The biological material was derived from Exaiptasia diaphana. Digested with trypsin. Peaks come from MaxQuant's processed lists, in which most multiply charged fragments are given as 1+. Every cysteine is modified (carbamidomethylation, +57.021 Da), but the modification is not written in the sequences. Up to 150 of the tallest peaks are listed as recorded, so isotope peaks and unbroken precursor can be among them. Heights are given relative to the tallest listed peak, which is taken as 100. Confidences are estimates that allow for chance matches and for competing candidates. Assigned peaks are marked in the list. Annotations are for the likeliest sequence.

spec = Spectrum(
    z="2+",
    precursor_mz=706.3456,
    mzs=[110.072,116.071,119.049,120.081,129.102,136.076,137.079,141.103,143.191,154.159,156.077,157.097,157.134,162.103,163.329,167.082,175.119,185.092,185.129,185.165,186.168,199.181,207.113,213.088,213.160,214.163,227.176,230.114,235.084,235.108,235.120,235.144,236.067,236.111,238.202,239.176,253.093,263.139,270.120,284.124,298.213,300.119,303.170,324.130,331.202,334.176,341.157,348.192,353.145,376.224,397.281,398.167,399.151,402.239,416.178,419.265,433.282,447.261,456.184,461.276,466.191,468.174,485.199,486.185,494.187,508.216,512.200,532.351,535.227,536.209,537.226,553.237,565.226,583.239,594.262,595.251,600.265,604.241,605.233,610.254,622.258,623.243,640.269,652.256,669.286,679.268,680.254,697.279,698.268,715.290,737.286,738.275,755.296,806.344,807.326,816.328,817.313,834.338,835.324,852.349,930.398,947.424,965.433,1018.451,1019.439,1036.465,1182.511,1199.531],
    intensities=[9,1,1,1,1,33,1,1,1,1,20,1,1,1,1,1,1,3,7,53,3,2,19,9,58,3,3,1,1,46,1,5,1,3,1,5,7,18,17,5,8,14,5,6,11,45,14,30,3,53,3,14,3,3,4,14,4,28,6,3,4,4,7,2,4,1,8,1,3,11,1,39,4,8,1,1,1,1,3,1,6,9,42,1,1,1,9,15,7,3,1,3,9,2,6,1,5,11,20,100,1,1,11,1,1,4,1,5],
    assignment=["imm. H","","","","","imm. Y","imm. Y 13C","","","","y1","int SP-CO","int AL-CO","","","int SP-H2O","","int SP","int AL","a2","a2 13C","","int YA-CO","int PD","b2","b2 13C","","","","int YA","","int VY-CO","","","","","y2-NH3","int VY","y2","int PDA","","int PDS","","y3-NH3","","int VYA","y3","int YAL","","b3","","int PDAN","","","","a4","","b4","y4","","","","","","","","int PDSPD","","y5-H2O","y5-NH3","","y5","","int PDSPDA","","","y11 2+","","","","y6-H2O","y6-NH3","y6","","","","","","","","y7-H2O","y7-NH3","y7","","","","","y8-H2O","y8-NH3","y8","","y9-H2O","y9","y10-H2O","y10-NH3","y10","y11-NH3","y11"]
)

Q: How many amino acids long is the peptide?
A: Residues: 13.

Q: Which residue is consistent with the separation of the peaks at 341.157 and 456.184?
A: The step is 115.027; aspartate (D) has residue mass 115.027 and matches it.

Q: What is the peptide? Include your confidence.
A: IVYALPDSPDANH - 0.99

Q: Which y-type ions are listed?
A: y1, y2, y3, y4, y5, y6, y7, y8, y9, y10 and y11.